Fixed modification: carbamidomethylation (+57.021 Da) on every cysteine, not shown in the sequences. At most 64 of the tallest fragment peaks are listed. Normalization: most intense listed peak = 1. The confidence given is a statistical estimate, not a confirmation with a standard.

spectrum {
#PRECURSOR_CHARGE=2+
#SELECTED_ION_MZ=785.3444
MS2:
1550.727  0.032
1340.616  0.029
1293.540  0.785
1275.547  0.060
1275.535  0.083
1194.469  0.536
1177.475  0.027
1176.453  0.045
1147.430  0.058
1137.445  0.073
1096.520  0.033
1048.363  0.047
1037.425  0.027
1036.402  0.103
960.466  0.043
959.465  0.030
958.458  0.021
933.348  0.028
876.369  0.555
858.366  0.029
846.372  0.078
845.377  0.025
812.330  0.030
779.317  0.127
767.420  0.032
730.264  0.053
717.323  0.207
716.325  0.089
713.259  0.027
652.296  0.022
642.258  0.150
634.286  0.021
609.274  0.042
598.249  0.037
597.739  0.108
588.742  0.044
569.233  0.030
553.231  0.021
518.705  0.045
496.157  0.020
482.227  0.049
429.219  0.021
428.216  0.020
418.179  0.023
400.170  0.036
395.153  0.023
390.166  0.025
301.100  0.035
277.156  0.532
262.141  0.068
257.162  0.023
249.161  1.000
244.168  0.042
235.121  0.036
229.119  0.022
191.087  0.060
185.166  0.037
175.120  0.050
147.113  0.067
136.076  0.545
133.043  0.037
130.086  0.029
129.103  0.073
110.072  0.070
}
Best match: YIVGTCPHCGYDK (confident)
Mods: only the fixed ones | Molecular formula: C68H100N18O21S2 | Error: -0.6 ppm | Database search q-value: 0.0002 | Species: Streptomyces rimosus | Precursor neutral mass: 1568.674 Da | Residues whose order the peaks leave open: Y1-I2, G10-Y11
Explained peaks: 110.072 = immonium H; 129.103 = y1-H2O; 130.086 = y1-NH3; 133.043 = immonium C(cam); 136.076 = immonium Y; 147.113 = y1; 235.121 = int(PH); 249.161 = a2; 262.141 = y2; 277.156 = b2; 390.166 = y6(2+); 395.153 = int(CPH); 418.179 = int(VGTC); 482.227 = y4; 518.705 = y8(2+); 569.233 = y9(2+); 597.739 = y10(2+); 642.258 = y5; 730.264 = int(PHCGYD); 779.317 = y6; 858.366 = y7-H2O; 876.369 = y7; 1036.402 = y8; 1137.445 = y9; 1176.453 = y10-H2O; 1194.469 = y10; 1275.535 = y11-H2O; 1293.540 = y11

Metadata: Organism(s): Streptomyces rimosus subsp. rimosus. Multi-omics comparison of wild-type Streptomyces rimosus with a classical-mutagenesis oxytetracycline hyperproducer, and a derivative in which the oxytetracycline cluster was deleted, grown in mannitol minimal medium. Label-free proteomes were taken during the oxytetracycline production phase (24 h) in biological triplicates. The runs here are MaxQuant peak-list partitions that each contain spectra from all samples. The sample: material: cells. Protein cleavage by trypsin. Spectra from Q Exactive HF. The peak lists were processed by MaxQuant, which moves fragments of known charge to their 1+ m/z.